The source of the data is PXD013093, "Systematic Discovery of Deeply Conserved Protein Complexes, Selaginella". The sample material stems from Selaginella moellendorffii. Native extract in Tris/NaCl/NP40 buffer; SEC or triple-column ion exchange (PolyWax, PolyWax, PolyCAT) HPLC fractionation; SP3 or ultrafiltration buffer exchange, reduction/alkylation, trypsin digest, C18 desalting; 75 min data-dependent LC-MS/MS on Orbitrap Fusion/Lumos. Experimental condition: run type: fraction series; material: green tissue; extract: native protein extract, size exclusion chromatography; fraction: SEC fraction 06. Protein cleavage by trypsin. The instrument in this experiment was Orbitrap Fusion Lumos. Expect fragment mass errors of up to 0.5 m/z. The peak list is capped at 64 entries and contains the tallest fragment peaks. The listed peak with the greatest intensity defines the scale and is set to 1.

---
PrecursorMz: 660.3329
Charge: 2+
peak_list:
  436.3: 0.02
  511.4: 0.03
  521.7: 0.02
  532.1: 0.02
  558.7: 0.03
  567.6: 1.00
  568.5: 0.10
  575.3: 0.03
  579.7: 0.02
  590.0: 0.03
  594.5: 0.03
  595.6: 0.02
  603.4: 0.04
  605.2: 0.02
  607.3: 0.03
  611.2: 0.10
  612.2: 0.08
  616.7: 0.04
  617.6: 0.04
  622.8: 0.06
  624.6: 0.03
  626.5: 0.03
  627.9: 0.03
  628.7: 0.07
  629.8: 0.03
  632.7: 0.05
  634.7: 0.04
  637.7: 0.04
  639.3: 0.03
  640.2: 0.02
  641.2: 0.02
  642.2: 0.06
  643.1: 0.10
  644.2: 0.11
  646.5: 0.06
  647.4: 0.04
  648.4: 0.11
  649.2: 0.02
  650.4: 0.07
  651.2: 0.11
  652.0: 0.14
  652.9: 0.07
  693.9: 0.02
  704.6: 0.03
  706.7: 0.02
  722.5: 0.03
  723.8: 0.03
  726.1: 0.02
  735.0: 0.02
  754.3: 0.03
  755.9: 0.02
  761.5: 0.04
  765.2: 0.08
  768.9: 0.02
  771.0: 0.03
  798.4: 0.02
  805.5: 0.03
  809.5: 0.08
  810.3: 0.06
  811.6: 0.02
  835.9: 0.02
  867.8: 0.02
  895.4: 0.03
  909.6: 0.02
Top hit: VSPQVSQSASSSR, probability 80%; else something else, probability 20%
Observed mass: 1318.651 Da
Marked peaks:
m/z 436.3: y4
m/z 809.5: y8
m/z 567.6: y11 2+
m/z 611.2: y12 2+
m/z 511.4: b5
m/z 651.2: p-H2O 2+